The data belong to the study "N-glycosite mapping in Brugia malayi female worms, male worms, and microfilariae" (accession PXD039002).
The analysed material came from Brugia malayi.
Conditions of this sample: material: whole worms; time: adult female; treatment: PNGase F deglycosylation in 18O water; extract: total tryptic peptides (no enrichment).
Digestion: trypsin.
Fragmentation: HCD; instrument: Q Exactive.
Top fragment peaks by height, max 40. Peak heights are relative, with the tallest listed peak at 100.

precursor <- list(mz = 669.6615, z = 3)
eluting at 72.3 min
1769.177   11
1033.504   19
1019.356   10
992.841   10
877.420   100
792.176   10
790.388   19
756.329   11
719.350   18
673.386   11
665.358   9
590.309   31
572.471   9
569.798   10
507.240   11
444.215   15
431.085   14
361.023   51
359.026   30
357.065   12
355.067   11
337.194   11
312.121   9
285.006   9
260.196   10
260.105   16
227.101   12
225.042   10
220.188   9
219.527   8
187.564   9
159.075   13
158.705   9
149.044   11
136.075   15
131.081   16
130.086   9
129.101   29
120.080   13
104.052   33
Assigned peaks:
260.196 → y(2) +LK
590.309 → y(5) +TDN
719.350 → y(6) +E
790.388 → y(7) +A
877.420 → y(8) +S
1033.504 → y(10) +GV
260.105 → b(2) +MQ
129.101 → y(1)-18
130.086 → y(1)-17
756.329 → b(7)-18
104.052 → immonium M
Peptide matches:
1) MQETINGLSGVSAETDNLK	good, 90%
Modifications: none
Calculated mass: 2005.9626 Da
Mass error: +0.0 ppm
Matched intensity: 44%
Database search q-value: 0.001
Source protein: Bm9204 (Bm9204, A0A0H5SHZ8)
Observed mass: 2005.963 Da
Stretches of unproven order: M1-Q2, E3-S9, G10-V11, T15-N17, L18-K19